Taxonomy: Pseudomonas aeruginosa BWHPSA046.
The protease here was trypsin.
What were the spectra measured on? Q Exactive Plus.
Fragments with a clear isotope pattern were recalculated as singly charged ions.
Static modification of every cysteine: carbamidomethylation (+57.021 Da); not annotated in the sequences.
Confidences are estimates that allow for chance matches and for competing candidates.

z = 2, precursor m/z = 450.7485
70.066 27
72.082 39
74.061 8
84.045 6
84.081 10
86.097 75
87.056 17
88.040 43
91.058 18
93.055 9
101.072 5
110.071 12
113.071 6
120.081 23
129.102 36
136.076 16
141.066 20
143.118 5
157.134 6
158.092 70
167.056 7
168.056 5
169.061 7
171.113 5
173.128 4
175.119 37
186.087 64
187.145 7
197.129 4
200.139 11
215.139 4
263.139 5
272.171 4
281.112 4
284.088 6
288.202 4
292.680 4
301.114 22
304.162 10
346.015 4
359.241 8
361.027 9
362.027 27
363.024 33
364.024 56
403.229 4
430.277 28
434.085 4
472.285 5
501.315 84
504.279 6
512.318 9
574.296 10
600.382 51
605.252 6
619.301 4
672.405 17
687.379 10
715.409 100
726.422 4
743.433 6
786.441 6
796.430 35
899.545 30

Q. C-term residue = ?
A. Arginine, written R.

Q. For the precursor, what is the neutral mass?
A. Result 899.482 Da; calc: (m/z − 1.00728) × 2.

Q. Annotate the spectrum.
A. 175.119 (y1 +R) | 288.202 (y2 +L) | 359.241 (y3 +A) | 430.277 (y4 +A) | 501.315 (y5 +A) | 600.382 (y6 +V) | 715.409 (y7 +D) | 786.441 (y8 +A) | 186.087 (b2 +NA) | 301.114 (b3 +D) | 169.061 (b2-NH3) | 284.088 (b3-NH3) | 87.056 (a1) | 158.092 (a2) | 143.118 (int VA-CO) | 171.113 (int VA) | 72.082 (imm V) | 86.097 (imm L/I) | 88.040 (imm D)

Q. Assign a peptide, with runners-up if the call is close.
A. NADVAAALR
Probability correct: 99%
Other candidates: n/a

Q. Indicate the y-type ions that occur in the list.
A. y1, y2, y3, y4, y5, y6, y7 and y8.

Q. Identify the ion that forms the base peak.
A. m/z: 715.409 | Ion: y7 | Description: the last 7 residues (DVAAALR), charge 1+